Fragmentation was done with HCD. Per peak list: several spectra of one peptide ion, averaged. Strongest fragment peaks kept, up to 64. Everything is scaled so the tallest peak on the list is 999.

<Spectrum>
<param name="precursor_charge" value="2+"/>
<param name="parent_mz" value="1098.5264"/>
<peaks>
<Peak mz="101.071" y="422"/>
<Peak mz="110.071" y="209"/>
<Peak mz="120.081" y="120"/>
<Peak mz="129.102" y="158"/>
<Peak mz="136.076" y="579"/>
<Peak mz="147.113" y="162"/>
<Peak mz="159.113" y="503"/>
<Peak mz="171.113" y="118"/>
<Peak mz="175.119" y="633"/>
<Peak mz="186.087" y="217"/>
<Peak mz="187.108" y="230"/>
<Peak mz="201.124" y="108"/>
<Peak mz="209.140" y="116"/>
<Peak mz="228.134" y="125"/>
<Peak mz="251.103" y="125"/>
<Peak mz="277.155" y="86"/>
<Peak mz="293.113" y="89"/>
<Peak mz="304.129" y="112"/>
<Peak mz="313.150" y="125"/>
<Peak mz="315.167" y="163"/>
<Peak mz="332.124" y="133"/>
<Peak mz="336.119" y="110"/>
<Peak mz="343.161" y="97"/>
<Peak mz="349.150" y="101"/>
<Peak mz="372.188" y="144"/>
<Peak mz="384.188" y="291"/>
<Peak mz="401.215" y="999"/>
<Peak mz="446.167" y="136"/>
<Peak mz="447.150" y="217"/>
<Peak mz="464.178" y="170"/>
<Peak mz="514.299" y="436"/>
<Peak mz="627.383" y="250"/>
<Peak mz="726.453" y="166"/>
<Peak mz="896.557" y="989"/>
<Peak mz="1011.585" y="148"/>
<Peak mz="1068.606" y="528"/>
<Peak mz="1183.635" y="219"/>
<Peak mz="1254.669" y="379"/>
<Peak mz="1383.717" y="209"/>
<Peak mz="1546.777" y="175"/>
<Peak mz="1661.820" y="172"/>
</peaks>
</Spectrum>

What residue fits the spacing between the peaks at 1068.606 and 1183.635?
The two peaks differ by 115.029; this matches aspartate (D), residue mass 115.027.

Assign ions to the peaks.
y1 at 175.119; y3 at 401.215; y4 at 514.299; y5 at 627.383; y6 at 726.453; y8 at 896.557; y9 at 1011.585; y10 at 1068.606; y11 at 1183.635; y12 at 1254.669; y13 at 1383.717; y14 at 1546.777; b2 at 187.108; b3 at 315.167; b4 at 372.188; y3-NH3 at 384.188; a2 at 159.113; int. GI at 171.113; int. QG at 186.087; int. VQ at 228.134; int. YE at 293.113; int. GYD at 336.119; int. GN[+0.9840]GI at 343.161; int. QGY at 349.150; int. QGYD at 464.178; imm(Q) at 101.071; imm(Y) at 136.076

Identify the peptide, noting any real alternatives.
SVQGYDYEADGN[+0.9840]GIVLLPER
How sure: 0.99

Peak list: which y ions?
y1, y3, y4, y5, y6, y8, y9, y10, y11, y12, y13 and y14.

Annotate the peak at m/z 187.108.
That's b2 at m/z 187.108, in other words the first 2 residues (SV), charge 1+.

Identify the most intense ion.
What appears at m/z 401.215 is y3, namely the last 3 residues (PER), charge 1+.

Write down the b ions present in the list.
b2, b3 and b4.